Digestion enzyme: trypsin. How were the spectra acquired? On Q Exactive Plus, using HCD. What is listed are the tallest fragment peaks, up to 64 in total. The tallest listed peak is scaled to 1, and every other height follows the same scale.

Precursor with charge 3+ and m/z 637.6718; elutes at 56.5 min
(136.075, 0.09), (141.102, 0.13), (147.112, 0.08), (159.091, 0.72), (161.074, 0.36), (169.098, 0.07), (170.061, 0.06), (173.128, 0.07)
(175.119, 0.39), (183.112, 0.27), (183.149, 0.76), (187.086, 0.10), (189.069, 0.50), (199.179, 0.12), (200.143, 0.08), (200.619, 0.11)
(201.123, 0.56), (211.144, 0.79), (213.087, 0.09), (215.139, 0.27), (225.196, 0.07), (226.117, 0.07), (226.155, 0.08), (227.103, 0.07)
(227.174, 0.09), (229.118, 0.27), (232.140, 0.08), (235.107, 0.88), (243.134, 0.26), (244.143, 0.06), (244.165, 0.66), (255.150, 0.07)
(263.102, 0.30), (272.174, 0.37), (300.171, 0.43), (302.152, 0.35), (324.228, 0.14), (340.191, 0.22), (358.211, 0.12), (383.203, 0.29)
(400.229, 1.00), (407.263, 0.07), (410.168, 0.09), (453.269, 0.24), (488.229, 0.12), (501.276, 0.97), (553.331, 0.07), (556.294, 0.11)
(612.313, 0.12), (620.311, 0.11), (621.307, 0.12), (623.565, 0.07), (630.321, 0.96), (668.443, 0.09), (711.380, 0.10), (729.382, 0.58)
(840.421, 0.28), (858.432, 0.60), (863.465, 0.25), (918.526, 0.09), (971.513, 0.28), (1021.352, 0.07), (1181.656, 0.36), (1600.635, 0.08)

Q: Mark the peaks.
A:
141.102 → PA-28 internal
159.091 → Imm-W
161.074 → a2
169.098 → PA internal
175.119 → y1
183.149 → PL-28 internal
189.069 → b2
199.179 → LI-28 internal
200.619 → y4^2
201.123 → EV-28 internal
211.144 → PL internal
215.139 → LE-28 internal
226.117 → PAG internal
227.103 → EP internal
227.174 → LI internal
229.118 → EV internal
232.140 → y2
243.134 → LE internal
272.174 → LW-28 internal
300.171 → LW internal
302.152 → b3
324.228 → PLI internal
383.203 → y4-17
400.229 → y4
453.269 → LEPL internal
488.229 → b4
501.276 → y5
612.313 → y6-18
630.321 → y6
711.380 → y7-18
729.382 → y7
840.421 → y8-18
858.432 → y8
971.513 → y9
1181.656 → y11

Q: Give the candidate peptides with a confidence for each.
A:
  GMLWLEPLIEVETPAGR, 0.99

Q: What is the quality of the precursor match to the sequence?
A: The m/z should be 637.6730 in theory, so the error is -1.9 ppm.

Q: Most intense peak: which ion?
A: The signal at m/z 400.229 corresponds to y4, namely the last 4 residues (PAGR), charge 1+.

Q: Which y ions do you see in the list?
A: y1, y2, y4, y5, y6, y7, y8, y9 and y11.

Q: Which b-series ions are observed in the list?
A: b2, b3 and b4.